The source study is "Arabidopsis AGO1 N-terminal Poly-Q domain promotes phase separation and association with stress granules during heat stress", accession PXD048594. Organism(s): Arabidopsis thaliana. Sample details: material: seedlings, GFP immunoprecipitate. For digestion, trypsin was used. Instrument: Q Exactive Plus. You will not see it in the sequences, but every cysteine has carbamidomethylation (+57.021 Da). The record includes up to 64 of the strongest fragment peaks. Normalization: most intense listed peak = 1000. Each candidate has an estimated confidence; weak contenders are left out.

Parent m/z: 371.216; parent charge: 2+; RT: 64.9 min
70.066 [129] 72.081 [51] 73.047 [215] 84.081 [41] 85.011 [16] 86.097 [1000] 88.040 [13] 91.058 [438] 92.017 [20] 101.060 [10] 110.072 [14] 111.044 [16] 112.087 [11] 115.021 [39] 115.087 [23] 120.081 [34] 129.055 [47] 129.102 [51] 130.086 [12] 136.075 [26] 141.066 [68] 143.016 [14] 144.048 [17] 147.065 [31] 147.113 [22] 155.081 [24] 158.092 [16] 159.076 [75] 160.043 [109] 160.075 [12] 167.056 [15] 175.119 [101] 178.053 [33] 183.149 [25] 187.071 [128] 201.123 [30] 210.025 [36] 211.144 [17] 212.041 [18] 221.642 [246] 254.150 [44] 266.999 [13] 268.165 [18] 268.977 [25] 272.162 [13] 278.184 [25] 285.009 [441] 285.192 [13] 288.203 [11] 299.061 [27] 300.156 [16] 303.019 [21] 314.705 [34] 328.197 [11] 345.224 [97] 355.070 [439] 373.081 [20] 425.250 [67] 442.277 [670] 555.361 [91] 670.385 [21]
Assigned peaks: imm P at 70.07, imm L/I at 86.10, imm D at 88.04, imm R-NH3 at 112.09, int. PG at 155.08, y1-NH3+ at 158.09, a2+ at 159.08, y1+ at 175.12, int. LP-CO at 183.15, b2+ at 187.07, int. LP at 211.14, y4++ at 221.64, int. LPG at 268.17, a3+ at 272.16, y5++ at 278.18, y2+ at 288.20, b3+ at 300.16, y3-NH3+ at 328.20, y3+ at 345.22, y4-NH3+ at 425.25, y4+ at 442.28, y5+ at 555.36, y6+ at 670.39
Best hit: ADLPGLR
Estimated probability: 99%
Other candidates: n/a
Modifications: none | Formula: C32H56N10O10 | Matched intensity: 53% | Bond coverage: 6 of 6 | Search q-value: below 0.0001 | Observed mass: 740.417 Da